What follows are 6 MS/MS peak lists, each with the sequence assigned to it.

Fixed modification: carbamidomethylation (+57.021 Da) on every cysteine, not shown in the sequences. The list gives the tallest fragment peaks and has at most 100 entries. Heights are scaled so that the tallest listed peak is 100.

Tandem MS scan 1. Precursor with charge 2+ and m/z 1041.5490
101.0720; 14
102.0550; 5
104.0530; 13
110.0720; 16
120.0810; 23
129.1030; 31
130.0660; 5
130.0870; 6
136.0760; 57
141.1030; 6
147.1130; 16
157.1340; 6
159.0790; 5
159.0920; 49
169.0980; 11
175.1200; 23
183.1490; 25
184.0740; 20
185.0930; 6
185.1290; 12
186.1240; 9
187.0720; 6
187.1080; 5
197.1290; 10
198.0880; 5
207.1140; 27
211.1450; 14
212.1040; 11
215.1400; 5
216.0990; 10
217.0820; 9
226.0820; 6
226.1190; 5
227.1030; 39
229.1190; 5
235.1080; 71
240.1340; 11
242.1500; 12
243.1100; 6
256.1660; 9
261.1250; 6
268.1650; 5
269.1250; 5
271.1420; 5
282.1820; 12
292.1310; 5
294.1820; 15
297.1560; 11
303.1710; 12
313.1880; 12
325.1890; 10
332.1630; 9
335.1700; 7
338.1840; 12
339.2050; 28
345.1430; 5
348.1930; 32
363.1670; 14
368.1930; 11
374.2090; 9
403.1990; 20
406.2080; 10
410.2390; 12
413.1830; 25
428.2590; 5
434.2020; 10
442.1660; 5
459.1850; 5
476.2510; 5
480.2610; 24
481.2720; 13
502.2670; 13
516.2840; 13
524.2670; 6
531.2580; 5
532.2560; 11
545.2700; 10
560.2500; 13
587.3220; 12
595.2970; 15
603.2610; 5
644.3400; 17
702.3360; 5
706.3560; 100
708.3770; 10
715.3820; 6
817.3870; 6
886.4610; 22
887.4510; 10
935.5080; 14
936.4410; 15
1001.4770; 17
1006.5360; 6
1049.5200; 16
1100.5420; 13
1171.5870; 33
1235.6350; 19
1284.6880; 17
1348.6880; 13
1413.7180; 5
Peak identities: 147.1130 y1 +K; 294.1820 y2 +F; 480.2610 y3 +W; 706.3560 y5 +PE; 936.4410 y7 +TE; 1235.6350 y10 +SVL; 235.1080 b2 +YA; 348.1930 b3 +L; 476.2510 b5 +AG; 129.1030 y1-H2O; 130.0870 y1-NH3; 817.3870 y6-H2O; 715.3820 b8-H2O; 207.1140 a2; 198.0880 internal GAS-H2O; 216.0990 internal GAS; 242.1500 internal LAG; 256.1660 internal ALA; 313.1880 internal ALAG; 413.1830 internal PEW; 560.2500 internal PEWF; 102.0550 imm. E; 120.0810 imm. F; 136.0760 imm. Y; 159.0920 imm. W
Plausible peptides:
#1 YALAGASVISVLTEPEWFK as its M+1 isotope (confidence 99%)
Modified residues: none

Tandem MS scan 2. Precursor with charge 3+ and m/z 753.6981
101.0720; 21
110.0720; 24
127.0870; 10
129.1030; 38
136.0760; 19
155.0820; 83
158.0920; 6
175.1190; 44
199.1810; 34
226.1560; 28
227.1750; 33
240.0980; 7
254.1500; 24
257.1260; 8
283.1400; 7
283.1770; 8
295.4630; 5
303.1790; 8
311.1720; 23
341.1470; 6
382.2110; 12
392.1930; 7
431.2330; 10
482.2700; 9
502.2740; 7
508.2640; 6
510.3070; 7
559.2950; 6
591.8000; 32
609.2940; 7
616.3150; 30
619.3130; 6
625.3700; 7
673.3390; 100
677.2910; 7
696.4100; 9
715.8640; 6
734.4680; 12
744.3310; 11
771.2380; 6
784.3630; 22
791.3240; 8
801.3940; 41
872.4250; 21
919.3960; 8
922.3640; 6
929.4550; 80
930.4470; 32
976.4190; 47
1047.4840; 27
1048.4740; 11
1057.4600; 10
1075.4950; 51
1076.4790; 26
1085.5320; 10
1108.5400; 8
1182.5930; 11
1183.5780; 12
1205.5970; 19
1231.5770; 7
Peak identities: 175.1190 y1 +R; 303.1790 y2 +Q; 431.2330 y3 +Q; 502.2740 y4 +A; 559.2950 y5 +G; 616.3150 y6 +G; 673.3390 y7 +G; 801.3940 y8 +Q; 872.4250 y9 +A; 929.4550 y10 +G; 1085.5320 y12 +GV; 1182.5930 y13 +P; 591.8000 y13++; 677.2910 b6; 791.3240 b8 +GG; 919.3960 b10 +GA; 976.4190 b11 +G; 1075.4950 b12 +V; 158.0920 y1-NH3; 784.3630 y8-NH3; 1057.4600 b12-H2O; 1047.4840 a12; 127.0870 internal PG-CO; 155.0820 internal PG; 254.1500 internal GVP; 257.1260 internal QQ; 311.1720 internal GVPG; 382.2110 internal PGVGA; 101.0720 imm. Q; 110.0720 imm. H; 136.0760 imm. Y
Plausible peptides:
#1 STYTSHGGGAGVPGVGAQGGGAQQR as its M+2 isotope (confidence 99%)
Modified residues: none

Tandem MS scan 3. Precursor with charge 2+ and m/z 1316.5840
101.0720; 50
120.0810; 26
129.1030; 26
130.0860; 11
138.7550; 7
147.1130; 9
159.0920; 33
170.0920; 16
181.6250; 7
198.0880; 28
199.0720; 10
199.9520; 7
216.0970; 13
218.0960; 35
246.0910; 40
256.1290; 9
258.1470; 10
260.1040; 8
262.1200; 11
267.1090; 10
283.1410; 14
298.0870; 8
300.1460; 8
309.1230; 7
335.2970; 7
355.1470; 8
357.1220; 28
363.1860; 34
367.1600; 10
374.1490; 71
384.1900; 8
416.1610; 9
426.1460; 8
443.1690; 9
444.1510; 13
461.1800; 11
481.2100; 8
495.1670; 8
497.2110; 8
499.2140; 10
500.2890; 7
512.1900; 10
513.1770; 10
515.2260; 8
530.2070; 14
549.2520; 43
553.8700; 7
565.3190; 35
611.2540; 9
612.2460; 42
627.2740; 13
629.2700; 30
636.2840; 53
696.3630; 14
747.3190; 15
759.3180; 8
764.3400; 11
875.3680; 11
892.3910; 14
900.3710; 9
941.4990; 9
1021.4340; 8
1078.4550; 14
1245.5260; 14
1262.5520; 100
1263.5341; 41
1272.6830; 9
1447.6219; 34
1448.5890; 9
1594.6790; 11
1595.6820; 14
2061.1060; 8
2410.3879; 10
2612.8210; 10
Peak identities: 147.1130 y1 +K; 363.1860 y3 +SE; 549.2520 y5 +GE; 636.2840 y6 +S; 764.3400 y7 +Q; 892.3910 y8 +Q; 1021.4340 y9 +E; 1078.4550 y10 +G; 1262.5520 y12 +PS; 1447.6219 y15 +GGA; 1594.6790 y16 +F; 246.0910 b2 +NM; 374.1490 b3 +Q; 461.1800 b4 +S; 129.1030 y1-H2O; 130.0860 y1-NH3; 258.1470 y2-H2O; 747.3190 y7-NH3; 875.3680 y8-NH3; 1245.5260 y12-NH3; 357.1220 b3-NH3; 443.1690 b4-H2O; 444.1510 b4-NH3; 530.2070 b5-H2O; 629.2700 b6-H2O; 218.0960 a2; 198.0880 internal QS-H2O; 216.0970 internal QS; 256.1290 internal APS; 260.1040 internal MQ; 262.1200 internal FGG; 283.1410 internal GGAP; 499.2140 internal PSGEQ; 627.2740 internal PSGEQQ; 101.0720 imm. Q; 120.0810 imm. F; 159.0920 imm. W; 1595.6820 y16 isotope
Plausible peptides:
#1 NMQSSVFGWFGGAPSGEQQSGESEK as its M+1 isotope (confidence 99%)
Modified residues: none

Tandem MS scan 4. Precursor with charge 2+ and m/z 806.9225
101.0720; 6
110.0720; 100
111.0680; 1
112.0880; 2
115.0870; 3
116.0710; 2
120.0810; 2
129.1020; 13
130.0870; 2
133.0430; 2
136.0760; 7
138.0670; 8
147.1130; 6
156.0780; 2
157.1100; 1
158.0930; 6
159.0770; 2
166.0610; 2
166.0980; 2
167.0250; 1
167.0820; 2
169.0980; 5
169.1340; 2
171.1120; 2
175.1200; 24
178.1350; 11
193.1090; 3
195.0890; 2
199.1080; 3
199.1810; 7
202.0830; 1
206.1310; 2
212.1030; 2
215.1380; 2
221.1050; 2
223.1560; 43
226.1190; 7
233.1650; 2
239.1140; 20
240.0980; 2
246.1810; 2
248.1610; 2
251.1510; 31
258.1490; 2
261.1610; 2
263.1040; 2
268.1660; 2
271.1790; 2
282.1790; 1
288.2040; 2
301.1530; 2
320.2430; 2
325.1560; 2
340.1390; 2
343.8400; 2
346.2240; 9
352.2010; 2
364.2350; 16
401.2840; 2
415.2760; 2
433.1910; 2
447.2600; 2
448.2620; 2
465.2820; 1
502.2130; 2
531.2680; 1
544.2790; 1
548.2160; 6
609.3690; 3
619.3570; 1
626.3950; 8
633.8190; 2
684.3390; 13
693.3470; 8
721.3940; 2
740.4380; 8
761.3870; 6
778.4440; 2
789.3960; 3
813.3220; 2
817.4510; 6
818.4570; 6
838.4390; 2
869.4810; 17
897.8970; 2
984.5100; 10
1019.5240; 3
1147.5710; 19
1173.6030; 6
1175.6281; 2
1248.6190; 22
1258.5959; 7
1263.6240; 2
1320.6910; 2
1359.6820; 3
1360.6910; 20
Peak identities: 175.1200 y1 +R; 288.2040 y2 +L; 401.2840 y3 +L; 626.3950 y5 +PQ; 740.4380 y6 +N; 869.4810 y7 +E; 984.5100 y8 +D; 1147.5710 y9 +Y; 1248.6190 y10 +T; 693.3470 y11++ +H; 364.2350 b3 +LIH; 465.2820 b4 +T; 157.1100 y1-H2O; 158.0930 y1-NH3; 271.1790 y2-NH3; 609.3690 y5-NH3; 684.3390 y11-H2O++; 346.2240 b3-H2O; 199.1810 a2; 212.1030 internal NP; 221.1050 internal HT-H2O; 223.1560 internal IH-CO; 226.1190 internal PQ; 239.1140 internal HT; 251.1510 internal IH; 101.0720 imm. Q; 110.0720 imm. H; 112.0880 imm. R-NH3; 136.0760 imm. Y
Plausible peptides:
#1 LIHTYDENPQLLR as its M+1 isotope (confidence 99%)
Modified residues: none

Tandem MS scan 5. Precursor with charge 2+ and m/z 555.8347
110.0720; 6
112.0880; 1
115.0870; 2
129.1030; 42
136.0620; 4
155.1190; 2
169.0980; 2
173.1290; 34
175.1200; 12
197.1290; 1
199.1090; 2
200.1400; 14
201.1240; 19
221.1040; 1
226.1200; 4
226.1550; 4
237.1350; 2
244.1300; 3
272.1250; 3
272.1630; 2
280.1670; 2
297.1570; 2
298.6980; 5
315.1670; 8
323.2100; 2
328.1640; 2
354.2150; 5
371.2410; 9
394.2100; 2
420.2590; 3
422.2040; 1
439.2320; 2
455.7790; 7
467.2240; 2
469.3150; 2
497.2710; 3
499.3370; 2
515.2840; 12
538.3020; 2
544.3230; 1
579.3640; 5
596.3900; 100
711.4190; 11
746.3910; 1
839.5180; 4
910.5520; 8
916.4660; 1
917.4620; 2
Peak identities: 175.1200 y1 +R; 371.2410 y3 +PV; 499.3370 y4 +K; 596.3900 y5 +P; 298.6980 y5++; 711.4190 y6 +D; 839.5180 y7 +K; 420.2590 y7++; 910.5520 y8 +A; 455.7790 y8++; 201.1240 b2 +SL; 272.1630 b3 +A; 515.2840 b5 +KD; 354.2150 y3-NH3; 579.3640 y5-NH3; 497.2710 b5-H2O; 173.1290 a2; 197.1290 internal PV; 200.1400 internal AK; 226.1550 internal PK; 244.1300 internal KD; 315.1670 internal AKD; 323.2100 internal PKP; 112.0880 imm. R-NH3
Plausible peptides:
#1 SLAKDPKPVR (confidence 99%)
Modified residues: none | Specificity: one end was not made by the enzyme

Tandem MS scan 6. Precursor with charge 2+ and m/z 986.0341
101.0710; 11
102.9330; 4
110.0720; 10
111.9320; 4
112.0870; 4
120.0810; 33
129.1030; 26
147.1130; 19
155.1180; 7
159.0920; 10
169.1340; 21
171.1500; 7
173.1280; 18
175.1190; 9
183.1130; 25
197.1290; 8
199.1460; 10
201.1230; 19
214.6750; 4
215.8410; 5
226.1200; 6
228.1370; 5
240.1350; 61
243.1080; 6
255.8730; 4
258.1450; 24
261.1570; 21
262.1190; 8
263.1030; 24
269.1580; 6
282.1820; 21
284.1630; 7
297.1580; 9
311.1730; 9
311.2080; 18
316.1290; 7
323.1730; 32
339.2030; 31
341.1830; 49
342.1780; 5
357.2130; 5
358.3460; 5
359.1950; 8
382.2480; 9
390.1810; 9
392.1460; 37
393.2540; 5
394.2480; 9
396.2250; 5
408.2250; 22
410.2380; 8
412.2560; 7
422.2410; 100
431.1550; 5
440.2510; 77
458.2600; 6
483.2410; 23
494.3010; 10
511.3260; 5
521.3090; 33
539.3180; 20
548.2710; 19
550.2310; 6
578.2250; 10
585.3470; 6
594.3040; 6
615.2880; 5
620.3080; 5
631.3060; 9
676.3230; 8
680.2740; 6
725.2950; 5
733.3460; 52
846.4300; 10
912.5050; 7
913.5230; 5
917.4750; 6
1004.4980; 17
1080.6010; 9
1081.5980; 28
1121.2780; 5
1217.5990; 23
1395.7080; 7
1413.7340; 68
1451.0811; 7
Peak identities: 147.1130 y1 +K; 548.2710 y6; 676.3230 y8 +GA; 733.3460 y9 +G; 846.4300 y10 +L; 917.4750 y11 +A; 1004.4980 y12 +S; 1217.5990 y15 +GGV; 1413.7340 y17 +PV; 258.1450 b3 +VGT; 357.2130 b4 +V; 458.2600 b5 +T; 1395.7080 y17-H2O; 240.1350 b3-H2O; 339.2030 b4-H2O; 440.2510 b5-H2O; 539.3180 b6-H2O; 129.1030 a2; 243.1080 internal GGAG; 311.1730 internal PVGG; 359.1950 internal GTVT; 410.2380 internal PVGGV
Plausible peptides:
#1 VGTVTVPVGGVSALGGAGTGGEK as its M+1 isotope (confidence 99%)
Modified residues: none

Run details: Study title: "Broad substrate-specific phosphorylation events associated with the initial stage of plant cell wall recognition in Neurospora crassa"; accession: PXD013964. Sample from Neurospora crassa. Protease: trypsin. Recorded on Q Exactive.